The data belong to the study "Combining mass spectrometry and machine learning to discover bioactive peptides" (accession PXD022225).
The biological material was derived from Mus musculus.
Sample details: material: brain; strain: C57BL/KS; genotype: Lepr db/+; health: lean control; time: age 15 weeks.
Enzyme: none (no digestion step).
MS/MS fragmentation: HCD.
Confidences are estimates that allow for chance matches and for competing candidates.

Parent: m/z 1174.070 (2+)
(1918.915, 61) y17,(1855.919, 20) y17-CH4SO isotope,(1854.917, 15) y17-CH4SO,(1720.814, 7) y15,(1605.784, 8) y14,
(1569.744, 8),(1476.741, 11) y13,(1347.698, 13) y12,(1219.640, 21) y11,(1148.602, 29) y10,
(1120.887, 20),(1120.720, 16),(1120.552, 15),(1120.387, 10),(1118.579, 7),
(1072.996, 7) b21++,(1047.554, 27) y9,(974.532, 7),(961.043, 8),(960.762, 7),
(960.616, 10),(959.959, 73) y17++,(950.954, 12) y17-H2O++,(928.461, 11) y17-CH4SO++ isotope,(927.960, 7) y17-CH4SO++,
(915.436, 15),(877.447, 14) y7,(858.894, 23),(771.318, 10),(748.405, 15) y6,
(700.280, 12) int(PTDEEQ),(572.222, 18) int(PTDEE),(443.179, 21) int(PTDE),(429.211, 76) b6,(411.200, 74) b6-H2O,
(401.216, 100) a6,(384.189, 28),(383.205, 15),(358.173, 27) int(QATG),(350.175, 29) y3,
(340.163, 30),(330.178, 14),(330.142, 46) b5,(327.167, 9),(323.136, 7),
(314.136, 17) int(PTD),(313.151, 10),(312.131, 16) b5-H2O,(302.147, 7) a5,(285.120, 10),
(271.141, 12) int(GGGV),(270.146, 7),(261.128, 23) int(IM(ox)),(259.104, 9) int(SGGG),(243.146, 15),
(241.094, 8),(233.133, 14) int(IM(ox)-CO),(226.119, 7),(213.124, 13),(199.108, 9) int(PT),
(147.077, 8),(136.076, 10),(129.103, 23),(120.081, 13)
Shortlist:
1. ASGGGVPTDEEQATGLEREIM(ox)IA: 99%
PTMs: oxidation on M21
Formula: C96H159N27O39S
Calculated mass: 2346.1009 Da
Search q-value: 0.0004
Precursor neutral mass: 2346.125 Da